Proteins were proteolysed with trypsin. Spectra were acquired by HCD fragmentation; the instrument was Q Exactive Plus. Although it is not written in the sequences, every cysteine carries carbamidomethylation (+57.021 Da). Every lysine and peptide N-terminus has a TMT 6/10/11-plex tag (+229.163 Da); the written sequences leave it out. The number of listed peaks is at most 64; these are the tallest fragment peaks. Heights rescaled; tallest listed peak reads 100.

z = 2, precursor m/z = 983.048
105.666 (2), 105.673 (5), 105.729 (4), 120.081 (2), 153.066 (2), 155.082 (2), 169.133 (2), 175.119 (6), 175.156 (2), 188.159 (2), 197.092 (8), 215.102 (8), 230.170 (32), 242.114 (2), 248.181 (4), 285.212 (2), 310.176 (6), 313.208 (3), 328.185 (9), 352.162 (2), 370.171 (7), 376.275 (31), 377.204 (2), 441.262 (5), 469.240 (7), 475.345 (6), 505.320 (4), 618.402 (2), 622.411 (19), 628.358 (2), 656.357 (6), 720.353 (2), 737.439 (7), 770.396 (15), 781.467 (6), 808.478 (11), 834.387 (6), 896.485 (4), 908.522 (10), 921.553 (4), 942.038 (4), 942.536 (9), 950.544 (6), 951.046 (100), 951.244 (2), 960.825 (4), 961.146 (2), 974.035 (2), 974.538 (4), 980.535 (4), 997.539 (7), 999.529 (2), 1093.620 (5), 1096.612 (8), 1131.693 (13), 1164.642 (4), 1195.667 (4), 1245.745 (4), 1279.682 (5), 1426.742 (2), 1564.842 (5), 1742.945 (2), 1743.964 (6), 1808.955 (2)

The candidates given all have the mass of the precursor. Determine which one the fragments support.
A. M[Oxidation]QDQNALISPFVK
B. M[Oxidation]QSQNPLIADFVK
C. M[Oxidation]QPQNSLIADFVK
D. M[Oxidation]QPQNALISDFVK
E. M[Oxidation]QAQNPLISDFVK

M[Oxidation]QSQNPLIADFVK, choice B.

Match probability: 99%
Fragment matches: 376.275 = y1, 475.345 = y2, 622.411 = y3, 737.439 = y4, 808.478 = y5, 921.553 = y6, 1131.693 = y8, 1245.745 = y9, 377.204 = b1, 720.353 = b4, 834.387 = b5, 441.262 = b2-64, 656.357 = b4-64, 770.396 = b5-64, 980.535 = b7-64, 1093.620 = b8-64, 1279.682 = b10-64, 1426.742 = b11-64, 951.046 = precursor-64(2+), 974.035 = precursor-18(2+), 974.538 = precursor-17(2+), 120.081 = Imm-F, 230.170 = intact tag